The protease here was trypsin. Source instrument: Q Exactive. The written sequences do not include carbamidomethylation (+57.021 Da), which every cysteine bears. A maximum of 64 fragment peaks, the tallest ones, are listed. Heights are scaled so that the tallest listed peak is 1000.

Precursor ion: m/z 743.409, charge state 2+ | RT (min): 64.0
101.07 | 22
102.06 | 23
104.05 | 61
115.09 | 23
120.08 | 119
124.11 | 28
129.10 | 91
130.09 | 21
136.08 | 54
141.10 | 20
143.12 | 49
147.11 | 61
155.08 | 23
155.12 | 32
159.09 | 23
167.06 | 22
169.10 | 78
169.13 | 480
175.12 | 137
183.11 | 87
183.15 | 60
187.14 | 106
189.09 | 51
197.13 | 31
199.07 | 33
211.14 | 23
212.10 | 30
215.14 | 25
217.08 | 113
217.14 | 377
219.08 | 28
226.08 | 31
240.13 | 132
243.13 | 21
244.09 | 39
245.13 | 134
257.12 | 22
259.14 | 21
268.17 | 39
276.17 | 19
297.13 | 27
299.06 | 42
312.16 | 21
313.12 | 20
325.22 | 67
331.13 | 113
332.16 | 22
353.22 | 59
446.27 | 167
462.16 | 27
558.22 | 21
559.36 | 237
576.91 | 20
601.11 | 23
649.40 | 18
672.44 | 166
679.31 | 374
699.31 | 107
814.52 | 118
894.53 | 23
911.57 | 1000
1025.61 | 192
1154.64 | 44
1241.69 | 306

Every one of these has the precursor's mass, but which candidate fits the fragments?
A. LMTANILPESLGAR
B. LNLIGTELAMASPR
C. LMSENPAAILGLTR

C. Matched b and y fragment ions: 3 for A, 1 for B and 11 for C.

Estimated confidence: very high
Peak assignments: 175.12 (y1); 276.17 (y2); 446.27 (y4); 559.36 (y5); 672.44 (y6); 814.52 (y8); 911.57 (y9); 1025.61 (y10); 1241.69 (y12); 245.13 (b2); 332.16 (b3); 259.14 (y2-NH3); 558.22 (b5-NH3); 217.14 (a2); 141.10 (internal PA-CO); 169.10 (internal PA); 187.14 (internal LT-CO); 189.09 (internal SE-CO); 197.13 (internal LT-H2O); 199.07 (internal SE-H2O); 212.10 (internal NP); 215.14 (internal LT); 217.08 (internal SE); 219.08 (internal MS); 226.08 (internal EN-H2O); 240.13 (internal PAA); 244.09 (internal EN); 313.12 (internal SEN-H2O); 331.13 (internal SEN); 353.22 (internal PAAI); 462.16 (internal MSEN); 102.06 (Imm-E); 104.05 (Imm-M)